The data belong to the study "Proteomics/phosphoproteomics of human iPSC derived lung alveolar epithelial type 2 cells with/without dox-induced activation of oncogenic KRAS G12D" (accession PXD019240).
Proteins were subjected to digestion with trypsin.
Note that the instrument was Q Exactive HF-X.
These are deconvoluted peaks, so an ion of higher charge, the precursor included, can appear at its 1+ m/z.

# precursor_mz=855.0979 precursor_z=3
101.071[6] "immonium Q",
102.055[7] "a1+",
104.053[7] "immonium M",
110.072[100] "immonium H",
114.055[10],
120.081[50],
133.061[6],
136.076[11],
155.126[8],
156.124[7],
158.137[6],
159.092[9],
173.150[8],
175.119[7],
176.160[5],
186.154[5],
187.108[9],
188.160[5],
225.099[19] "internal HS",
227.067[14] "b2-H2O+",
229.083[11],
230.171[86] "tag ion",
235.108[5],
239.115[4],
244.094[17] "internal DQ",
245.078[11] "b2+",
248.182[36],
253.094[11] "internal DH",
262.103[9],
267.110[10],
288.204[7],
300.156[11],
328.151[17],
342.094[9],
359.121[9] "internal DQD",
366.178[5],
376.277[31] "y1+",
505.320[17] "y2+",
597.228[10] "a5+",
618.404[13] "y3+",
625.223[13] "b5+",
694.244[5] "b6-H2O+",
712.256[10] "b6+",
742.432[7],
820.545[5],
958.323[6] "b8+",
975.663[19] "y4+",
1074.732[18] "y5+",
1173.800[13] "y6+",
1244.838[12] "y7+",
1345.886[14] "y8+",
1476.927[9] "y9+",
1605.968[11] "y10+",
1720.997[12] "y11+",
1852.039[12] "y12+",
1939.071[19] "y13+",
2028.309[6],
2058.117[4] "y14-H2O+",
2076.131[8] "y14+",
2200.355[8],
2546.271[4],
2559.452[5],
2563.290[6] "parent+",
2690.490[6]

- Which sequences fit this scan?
  (ac)-SDQDHSMDEMTAVVK(tmt)IEK(tmt) (0.99)